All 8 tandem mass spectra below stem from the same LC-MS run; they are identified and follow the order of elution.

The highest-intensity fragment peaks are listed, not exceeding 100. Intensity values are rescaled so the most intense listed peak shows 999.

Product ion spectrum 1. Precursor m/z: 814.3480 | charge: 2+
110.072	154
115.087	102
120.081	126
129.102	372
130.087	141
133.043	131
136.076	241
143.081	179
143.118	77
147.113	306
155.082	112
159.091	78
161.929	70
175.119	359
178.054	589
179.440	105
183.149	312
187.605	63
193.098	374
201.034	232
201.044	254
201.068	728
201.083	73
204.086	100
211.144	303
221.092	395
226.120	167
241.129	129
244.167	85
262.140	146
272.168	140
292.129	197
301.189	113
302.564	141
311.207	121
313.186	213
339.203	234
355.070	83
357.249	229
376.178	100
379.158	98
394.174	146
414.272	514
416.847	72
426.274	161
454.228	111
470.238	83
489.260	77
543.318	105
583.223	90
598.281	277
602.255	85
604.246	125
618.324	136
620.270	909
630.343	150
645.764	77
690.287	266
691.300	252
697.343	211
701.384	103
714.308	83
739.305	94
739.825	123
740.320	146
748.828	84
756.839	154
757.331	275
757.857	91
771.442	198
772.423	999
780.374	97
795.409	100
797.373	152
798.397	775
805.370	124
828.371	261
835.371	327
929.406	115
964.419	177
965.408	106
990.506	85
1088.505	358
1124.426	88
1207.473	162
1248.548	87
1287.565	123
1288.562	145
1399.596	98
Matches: {"GYASC[Carbamidomethyl]PYHSDINDK via the M+1 peak": "99%"}
Modified residues: carbamidomethylation on C5
Intensity explained: 19%
Protein's organism: Tenebrio molitor
Interpreted peaks:
y_1 +K: 147.113
y_2 +D: 262.140
y_3 +N: 376.178
y_4 +I: 489.260
y_7 +HSD: 828.371
y_9 +PY: 1088.505
y_10 +C[Carbamidomethyl]: 1248.548
b_2 +GY: 221.092
b_3 +A: 292.129
b_4 +S: 379.158
y_1-H2O: 129.102
y_1-NH3: 130.087
a_2: 193.098
imm(H): 110.072
imm(C(cam)): 133.043
imm(Y): 136.076

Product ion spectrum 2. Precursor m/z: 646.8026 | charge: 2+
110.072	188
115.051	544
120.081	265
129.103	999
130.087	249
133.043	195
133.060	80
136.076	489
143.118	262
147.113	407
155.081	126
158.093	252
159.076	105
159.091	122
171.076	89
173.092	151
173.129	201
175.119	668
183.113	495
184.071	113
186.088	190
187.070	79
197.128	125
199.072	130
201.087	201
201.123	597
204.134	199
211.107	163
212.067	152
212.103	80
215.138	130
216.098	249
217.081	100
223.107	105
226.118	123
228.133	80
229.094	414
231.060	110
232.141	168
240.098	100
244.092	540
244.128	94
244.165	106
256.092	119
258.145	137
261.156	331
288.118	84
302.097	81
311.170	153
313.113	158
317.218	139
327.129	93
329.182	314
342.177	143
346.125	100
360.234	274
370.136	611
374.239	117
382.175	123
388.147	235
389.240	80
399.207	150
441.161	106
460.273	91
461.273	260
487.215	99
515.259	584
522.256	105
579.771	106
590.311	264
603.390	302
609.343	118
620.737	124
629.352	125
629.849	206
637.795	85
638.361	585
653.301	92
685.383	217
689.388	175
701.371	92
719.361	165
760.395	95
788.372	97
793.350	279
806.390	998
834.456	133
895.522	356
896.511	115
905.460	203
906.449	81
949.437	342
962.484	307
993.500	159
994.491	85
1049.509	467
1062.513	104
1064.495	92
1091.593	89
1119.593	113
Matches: {"[Carbamyl]-AESGVSEESLNK": "90%"}
Modified residues: carbamylation on the N-terminus
Precursor mass error: +1.1 ppm
Intensity explained: 35%
Interpreted peaks:
y_1 +K: 147.113
y_2 +N: 261.156
y_3 +L: 374.239
y_4 +S: 461.273
y_5 +E: 590.311
y_6 +E: 719.361
y_7 +S: 806.390
y_8 +V: 905.460
y_9 +G: 962.484
y_10 +S: 1049.509
b_1 +[Carbamyl]-A: 115.051
b_2 +E: 244.092
b_4 +SG: 388.147
b_5 +V: 487.215
y_1-H2O: 129.103
y_1-NH3: 130.087
y_2-NH3: 244.128
y_7-H2O: 788.372
b_3-H2O: 313.113
b_4-H2O: 370.136
a_2: 216.098
precursor-H2O(2+): 637.795
internal SEE: 346.125

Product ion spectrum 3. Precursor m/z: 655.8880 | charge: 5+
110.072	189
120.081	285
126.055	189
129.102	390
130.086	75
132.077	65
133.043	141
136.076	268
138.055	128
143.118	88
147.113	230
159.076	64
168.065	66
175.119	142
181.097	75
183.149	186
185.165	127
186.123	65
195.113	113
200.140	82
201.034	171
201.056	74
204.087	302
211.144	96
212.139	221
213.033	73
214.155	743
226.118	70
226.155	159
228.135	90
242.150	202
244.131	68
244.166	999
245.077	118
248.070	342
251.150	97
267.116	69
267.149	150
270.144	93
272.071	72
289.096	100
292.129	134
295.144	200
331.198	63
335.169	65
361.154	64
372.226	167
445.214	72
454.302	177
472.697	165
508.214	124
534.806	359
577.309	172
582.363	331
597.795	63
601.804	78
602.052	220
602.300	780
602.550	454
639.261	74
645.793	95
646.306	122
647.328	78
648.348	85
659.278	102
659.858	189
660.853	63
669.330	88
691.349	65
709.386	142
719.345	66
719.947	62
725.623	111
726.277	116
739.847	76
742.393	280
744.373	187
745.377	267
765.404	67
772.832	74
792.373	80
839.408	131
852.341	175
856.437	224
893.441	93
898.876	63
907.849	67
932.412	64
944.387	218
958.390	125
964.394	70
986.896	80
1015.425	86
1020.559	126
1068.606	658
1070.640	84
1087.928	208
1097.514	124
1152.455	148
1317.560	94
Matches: {"SC[Carbamidomethyl]IAGHLHC[Carbamidomethyl]SGHPEC[Carbamidomethyl]PDGSDELNC[Carbamidomethyl]GAPIPK via the M+3 peak": "90%"}
Modified residues: carbamidomethylation on C2, carbamidomethylation on C9, carbamidomethylation on C15 and carbamidomethylation on C24
Intensity explained: 32%
Protein's organism: Tenebrio molitor
Interpreted peaks:
y_1 +K: 147.113
y_2 +P: 244.166
y_4 +PI: 454.302
y_6 +GA: 582.363
y_7 +C[Carbamidomethyl]: 742.393
y_8 +N: 856.437
b_2 +SC[Carbamidomethyl]: 248.070
b_3 +I: 361.154
b_12: 1317.560
b_12(2+): 659.278
b_15(2+) +PEC[Carbamidomethyl]: 852.341
b_17(2+) +PD: 958.390
b_17(3+): 639.261
b_18(2+) +G: 986.896
b_20(2+) +SD: 1087.928
b_20(3+): 725.623
b_21(2+) +E: 1152.455
y_1-H2O: 129.102
y_1-NH3: 130.086
y_2-H2O: 226.155
y_8-NH3: 839.408
internal GAP: 226.118
internal IAG: 242.150
internal C[Carbamidomethyl]GA: 289.096
imm(H): 110.072
imm(C(cam)): 133.043

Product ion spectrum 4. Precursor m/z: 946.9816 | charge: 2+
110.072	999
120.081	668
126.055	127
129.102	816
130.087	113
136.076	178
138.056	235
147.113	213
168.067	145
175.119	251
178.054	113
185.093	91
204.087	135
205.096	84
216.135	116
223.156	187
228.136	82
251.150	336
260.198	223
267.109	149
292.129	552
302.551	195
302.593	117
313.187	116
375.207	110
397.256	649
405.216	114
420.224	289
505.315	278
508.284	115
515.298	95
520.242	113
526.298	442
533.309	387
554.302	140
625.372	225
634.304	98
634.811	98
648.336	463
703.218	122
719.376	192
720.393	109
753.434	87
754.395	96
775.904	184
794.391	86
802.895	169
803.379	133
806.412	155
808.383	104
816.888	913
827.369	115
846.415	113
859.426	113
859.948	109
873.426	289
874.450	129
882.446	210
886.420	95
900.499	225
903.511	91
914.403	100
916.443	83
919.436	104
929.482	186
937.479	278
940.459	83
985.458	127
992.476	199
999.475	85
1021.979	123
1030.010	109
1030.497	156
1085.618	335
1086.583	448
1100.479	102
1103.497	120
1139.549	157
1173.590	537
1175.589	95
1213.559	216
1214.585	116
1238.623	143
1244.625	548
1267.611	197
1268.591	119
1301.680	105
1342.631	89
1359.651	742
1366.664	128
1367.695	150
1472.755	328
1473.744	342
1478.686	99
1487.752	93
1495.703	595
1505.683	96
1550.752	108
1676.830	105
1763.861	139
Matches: {"KSGFIDASGEFQVEHIK via the M+1 peak": "99%"}
Modified residues: none
Intensity explained: 66%
Protein's organism: Tenebrio molitor
Interpreted peaks:
y_1 +K: 147.113
y_2 +I: 260.198
y_3 +H: 397.256
y_4 +E: 526.298
y_5 +V: 625.372
y_6 +Q: 753.434
y_7 +F: 900.499
y_10 +SGE: 1173.590
y_11 +A: 1244.625
y_12 +D: 1359.651
y_13 +I: 1472.755
y_15 +GF: 1676.830
y_16 +S: 1763.861
y_16(2+): 882.446
b_2 +KS: 216.135
b_4 +GF: 420.224
b_5 +I: 533.309
b_6 +D: 648.336
b_7 +A: 719.376
b_8 +S: 806.412
b_10 +GE: 992.476
b_11 +F: 1139.549
b_12 +Q: 1267.611
b_12(2+): 634.304
b_13 +V: 1366.664
b_14 +E: 1495.703
b_15(2+) +H: 816.888
b_16(2+) +I: 873.426
y_1-H2O: 129.102
y_1-NH3: 130.087
y_4-H2O: 508.284
y_12-NH3: 1342.631
b_5-H2O: 515.298
b_9-NH3: 846.415
b_14-NH3: 1478.686
b_15-NH3(2+): 808.383
a_5: 505.315
precursor-H2O(2+): 937.479
internal GF: 205.096
internal HI-CO: 223.156
internal QV: 228.136
internal HI: 251.150
internal EH: 267.109
internal SGF: 292.129
internal FQV: 375.207
internal SGFI: 405.216
imm(H): 110.072
imm(F): 120.081
b_12(2+) iso1: 634.811

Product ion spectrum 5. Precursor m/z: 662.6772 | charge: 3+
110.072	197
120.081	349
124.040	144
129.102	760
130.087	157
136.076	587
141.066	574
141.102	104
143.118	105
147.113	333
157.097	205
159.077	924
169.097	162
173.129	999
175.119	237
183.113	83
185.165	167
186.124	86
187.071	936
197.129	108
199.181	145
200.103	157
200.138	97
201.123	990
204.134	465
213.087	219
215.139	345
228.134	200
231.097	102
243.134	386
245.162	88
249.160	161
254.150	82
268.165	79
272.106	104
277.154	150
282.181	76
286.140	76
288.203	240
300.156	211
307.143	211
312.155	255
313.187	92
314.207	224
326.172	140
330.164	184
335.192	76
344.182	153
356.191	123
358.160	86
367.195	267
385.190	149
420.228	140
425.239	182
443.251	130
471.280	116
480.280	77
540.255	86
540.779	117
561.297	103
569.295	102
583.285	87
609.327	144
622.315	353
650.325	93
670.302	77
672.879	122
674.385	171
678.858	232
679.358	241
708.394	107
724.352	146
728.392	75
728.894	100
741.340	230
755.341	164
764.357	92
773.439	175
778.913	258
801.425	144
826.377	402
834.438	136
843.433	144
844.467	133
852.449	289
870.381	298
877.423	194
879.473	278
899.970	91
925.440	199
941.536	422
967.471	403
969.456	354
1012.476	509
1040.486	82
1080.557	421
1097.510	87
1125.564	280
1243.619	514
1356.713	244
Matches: {"GELETVIYLDKDELYGK via the M+1 peak": "99%"}
Modified residues: none
Intensity explained: 43%
Interpreted peaks:
y_1 +K: 147.113
y_2 +G: 204.134
y_3 +Y: 367.195
y_4 +L: 480.280
y_5 +E: 609.327
y_6 +D: 724.352
y_7 +K: 852.449
y_8 +D: 967.471
y_9 +L: 1080.557
y_9(2+): 540.779
y_10 +Y: 1243.619
y_10(2+): 622.315
y_11 +I: 1356.713
y_11(2+): 678.858
y_12(2+) +V: 728.392
y_13(2+) +T: 778.913
y_14(2+) +E: 843.433
y_15(2+) +L: 899.970
b_2 +GE: 187.071
b_3 +L: 300.156
y_1-H2O: 129.102
y_1-NH3: 130.087
y_2-H2O: 186.124
y_7-H2O: 834.438
a_2: 159.077
internal ETV-H2O: 312.155
internal TVI: 314.207
internal LET-H2O: 326.172
internal ETV: 330.164
internal LET: 344.182
internal DEL: 358.160
internal LETV: 443.251
imm(Y): 136.076
y_11(2+) iso1: 679.358
y_12(2+) iso1: 728.894

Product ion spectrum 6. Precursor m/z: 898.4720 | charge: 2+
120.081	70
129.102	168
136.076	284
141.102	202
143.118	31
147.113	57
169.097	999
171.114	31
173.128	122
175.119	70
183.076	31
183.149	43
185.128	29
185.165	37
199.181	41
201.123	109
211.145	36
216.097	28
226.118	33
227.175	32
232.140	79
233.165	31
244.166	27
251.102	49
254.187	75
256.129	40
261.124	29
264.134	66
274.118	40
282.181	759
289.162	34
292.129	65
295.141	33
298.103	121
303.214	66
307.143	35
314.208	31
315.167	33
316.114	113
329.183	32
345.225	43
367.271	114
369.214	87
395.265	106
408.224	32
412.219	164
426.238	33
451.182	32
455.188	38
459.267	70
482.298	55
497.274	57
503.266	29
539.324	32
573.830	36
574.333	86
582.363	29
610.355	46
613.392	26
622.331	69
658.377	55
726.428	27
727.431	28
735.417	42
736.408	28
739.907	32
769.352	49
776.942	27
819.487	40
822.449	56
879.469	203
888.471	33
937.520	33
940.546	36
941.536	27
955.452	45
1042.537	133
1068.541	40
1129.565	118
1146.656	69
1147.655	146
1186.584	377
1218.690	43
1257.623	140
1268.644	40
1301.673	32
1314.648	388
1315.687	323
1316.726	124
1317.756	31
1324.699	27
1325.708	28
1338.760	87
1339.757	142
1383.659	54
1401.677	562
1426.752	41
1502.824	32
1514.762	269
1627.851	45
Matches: {"PAILSGAGSYGSLYNLGR": "99%"}
Modified residues: none
Precursor mass error: +1.7 ppm
Intensity explained: 63%
Protein's organism: Tenebrio molitor
Interpreted peaks:
y_1 +R: 175.119
y_2 +G: 232.140
y_3 +L: 345.225
y_4 +N: 459.267
y_5 +Y: 622.331
y_6 +L: 735.417
y_7 +S: 822.449
y_8 +G: 879.469
y_9 +Y: 1042.537
y_10 +S: 1129.565
y_11 +G: 1186.584
y_12 +A: 1257.623
y_13 +G: 1314.648
y_14 +S: 1401.677
y_15 +L: 1514.762
y_16 +I: 1627.851
b_2 +PA: 169.097
b_3 +I: 282.181
b_4 +L: 395.265
b_5 +S: 482.298
b_6 +G: 539.324
b_7 +A: 610.355
y_14-H2O: 1383.659
a_2: 141.102
a_3: 254.187
a_4: 367.271
a_7: 582.363
internal LG-CO: 143.118
internal LG: 171.114
internal LS-CO: 173.128
internal AI: 185.128
internal IL-CO: 199.181
internal LS: 201.123
internal SGA: 216.097
internal IL: 227.175
internal SY: 251.102
internal ILS: 314.208
internal LSGA: 329.183
imm(Y): 136.076

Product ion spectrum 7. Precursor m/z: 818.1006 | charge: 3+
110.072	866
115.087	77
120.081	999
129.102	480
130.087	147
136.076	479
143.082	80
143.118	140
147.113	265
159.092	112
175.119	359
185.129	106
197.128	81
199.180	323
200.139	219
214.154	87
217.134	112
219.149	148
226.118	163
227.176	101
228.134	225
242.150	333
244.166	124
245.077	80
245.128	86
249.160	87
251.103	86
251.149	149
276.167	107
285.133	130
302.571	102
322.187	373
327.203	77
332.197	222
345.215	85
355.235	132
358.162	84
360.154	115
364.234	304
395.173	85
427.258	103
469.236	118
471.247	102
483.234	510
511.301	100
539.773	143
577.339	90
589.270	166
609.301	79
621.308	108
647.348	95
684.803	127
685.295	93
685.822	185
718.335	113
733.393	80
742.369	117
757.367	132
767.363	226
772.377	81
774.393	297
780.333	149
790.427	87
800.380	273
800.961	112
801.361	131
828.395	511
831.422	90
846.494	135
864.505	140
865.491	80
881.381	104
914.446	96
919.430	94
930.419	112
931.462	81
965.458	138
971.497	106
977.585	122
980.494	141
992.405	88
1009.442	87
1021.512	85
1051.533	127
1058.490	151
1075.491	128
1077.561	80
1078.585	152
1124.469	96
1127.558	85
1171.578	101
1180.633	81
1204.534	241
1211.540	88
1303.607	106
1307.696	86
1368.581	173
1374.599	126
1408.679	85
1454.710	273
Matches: {"IIHFIGTSKPWLQYFNTETR via the M+1 peak": "99%"}
Modified residues: none
Intensity explained: 30%
Protein's organism: Tenebrio molitor
Interpreted peaks:
y_1 +R: 175.119
y_2 +T: 276.167
y_6: 767.363
y_7 +Y: 930.419
y_8 +Q: 1058.490
y_9 +L: 1171.578
y_11 +PW: 1454.710
y_15(2+): 914.446
b_2 +II: 227.176
b_3 +H: 364.234
b_4 +F: 511.301
b_6-H2O(2+): 332.197
a_2: 199.180
imm(H): 110.072
imm(F): 120.081
imm(Y): 136.076
imm(W): 159.092

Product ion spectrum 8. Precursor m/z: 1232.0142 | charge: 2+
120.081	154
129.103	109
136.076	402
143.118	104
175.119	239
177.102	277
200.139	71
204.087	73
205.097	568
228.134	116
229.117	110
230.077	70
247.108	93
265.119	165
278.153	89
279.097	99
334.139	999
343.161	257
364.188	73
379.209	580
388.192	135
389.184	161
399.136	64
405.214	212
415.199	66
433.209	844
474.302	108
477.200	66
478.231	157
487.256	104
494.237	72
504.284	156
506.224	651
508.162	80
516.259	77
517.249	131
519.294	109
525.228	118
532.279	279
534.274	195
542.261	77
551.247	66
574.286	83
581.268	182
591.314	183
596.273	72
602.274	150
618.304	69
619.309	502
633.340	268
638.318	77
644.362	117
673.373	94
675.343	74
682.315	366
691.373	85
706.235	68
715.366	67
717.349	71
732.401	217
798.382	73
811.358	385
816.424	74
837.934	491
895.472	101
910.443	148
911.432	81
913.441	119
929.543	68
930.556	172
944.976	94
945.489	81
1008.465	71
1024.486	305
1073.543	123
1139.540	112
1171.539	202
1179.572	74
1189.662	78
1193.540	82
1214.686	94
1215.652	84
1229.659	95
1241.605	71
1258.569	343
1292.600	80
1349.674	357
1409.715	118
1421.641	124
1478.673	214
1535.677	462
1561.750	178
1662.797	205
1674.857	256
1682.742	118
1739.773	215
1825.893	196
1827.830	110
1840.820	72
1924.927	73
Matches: {"YDNDNTGFGGYSFNVETSDGFR via the M+1 peak": "98%"}
Modified residues: none
Intensity explained: 28%
Protein's organism: Tenebrio molitor
Interpreted peaks:
y_1 +R: 175.119
y_3 +GF: 379.209
y_4 +D: 494.237
y_5 +S: 581.268
y_6 +T: 682.315
y_7 +E: 811.358
y_9 +NV: 1024.486
y_10 +F: 1171.539
y_11 +S: 1258.569
y_12 +Y: 1421.641
y_13 +G: 1478.673
y_14 +G: 1535.677
y_15 +F: 1682.742
y_16 +G: 1739.773
y_17 +T: 1840.820
b_2 +YD: 279.097
b_4 +ND: 508.162
b_6-NH3: 706.235
internal NVE: 343.161
imm(F): 120.081
imm(Y): 136.076

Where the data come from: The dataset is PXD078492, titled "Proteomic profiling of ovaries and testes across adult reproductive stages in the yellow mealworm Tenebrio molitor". The sample analysed here came from Tenebrio molitor. Experimental condition: material: ovary; time: 1 days post-eclosion. The digesting enzyme was trypsin. Acquisition details: instrument Q Exactive HF, fragmentation HCD.